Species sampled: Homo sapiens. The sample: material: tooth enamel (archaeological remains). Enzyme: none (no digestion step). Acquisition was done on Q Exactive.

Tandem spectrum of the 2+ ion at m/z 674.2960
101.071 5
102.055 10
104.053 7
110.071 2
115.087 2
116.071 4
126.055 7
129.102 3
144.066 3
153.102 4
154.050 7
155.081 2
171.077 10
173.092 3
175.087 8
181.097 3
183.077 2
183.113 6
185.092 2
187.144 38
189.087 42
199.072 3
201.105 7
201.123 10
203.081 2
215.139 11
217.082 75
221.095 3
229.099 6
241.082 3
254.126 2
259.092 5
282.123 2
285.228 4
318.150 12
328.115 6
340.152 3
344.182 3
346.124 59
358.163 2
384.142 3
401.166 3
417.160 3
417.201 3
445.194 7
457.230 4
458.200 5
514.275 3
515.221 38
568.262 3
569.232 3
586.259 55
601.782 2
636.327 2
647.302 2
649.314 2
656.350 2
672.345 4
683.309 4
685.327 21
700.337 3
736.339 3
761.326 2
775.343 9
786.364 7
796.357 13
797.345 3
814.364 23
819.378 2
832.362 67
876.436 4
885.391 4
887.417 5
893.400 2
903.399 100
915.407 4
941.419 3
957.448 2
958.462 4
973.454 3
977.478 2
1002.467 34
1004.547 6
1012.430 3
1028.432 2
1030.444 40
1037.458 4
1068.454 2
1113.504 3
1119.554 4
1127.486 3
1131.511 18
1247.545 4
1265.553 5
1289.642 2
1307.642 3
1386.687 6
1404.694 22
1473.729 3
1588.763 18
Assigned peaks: {"y2": 221.095, "y3": 318.150, "y7": 775.343, "y8": 832.362, "y9": 903.399, "y10": 1002.467, "y11": 1131.511, "b2": 217.082, "b3": 346.124, "b4": 445.194, "b10": 1030.444, "b11": 1127.486, "y9-H2O": 885.391, "y11-H2O": 1113.504, "b2-H2O": 199.072, "b3-H2O": 328.115, "b10-H2O": 1012.430, "a2": 189.087, "a4": 417.201, "int PM-CO": 201.105, "int PM": 229.099, "int EE-H2O": 241.082, "int EE": 259.092, "int EEV-H2O": 340.152, "int EEV": 358.163, "int GRED": 458.200, "immonium E": 102.055, "immonium M": 104.053}
Leading candidate: SEEVAGGREDPMA (confident)
Modified residues: none | Elemental formula: C53H86N16O23S | Theoretical neutral mass: 1346.5772 Da | Error: +0.2 ppm | Backbone bonds with an ion: 7 of 12 | From protein: Ameloblastin (AMBN, Q9NP70) | Position in protein: 262-274 | Taxon: Homo sapiens